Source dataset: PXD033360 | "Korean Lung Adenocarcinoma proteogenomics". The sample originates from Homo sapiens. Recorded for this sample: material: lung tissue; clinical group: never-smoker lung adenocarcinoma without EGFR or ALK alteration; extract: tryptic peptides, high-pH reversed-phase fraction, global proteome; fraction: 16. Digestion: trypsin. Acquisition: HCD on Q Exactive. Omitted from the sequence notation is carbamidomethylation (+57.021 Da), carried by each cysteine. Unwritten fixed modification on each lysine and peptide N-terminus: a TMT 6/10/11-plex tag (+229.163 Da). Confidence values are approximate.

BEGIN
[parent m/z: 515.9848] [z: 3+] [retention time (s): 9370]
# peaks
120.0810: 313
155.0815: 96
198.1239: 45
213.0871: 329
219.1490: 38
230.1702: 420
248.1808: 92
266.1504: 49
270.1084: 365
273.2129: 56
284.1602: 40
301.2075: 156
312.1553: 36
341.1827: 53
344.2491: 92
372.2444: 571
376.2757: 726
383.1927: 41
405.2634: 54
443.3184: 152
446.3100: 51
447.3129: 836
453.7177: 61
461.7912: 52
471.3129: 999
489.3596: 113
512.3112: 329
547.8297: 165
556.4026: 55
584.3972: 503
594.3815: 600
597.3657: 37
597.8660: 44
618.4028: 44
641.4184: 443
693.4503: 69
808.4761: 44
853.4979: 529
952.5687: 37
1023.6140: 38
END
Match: AAVIGPDVFAK [0.99]
Formula: C67[13C]8H122N14[15N]2O18 | Monoisotopic mass: 1544.9332 Da | Mass error: -0.4 ppm | Matched intensity: 85% | Cleavages seen: 10 of 10 | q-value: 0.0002 | Protein match: Epiplakin (EPPK1, P58107) | Location: 670-680 | Protein's organism: Homo sapiens | Observed mass: 1544.933 Da | Residues the ladder does not order: none
Explained peaks:
| m/z | ion |
|---|---|
| 376.28 | y1 +K |
| 447.31 | y2 +A |
| 594.38 | y3 +F |
| 693.45 | y4 +V |
| 808.48 | y5 +D |
| 301.21 | b1 +A |
| 372.24 | b2 +A |
| 471.31 | b3 +V |
| 584.40 | b4 +I |
| 641.42 | b5 +G |
| 853.50 | b7 +PD |
| 952.57 | b8 +V |
| 273.21 | a1 |
| 344.25 | a2 |
| 443.32 | a3 |
| 556.40 | a4 |
| 155.08 | internal-GP |
| 213.09 | internal-PD |
| 270.11 | internal-GPD |
| 312.16 | internal-PDV |
| 383.19 | internal-IGPD |
| 120.08 | imm(F) |
| 230.17 | tag ion |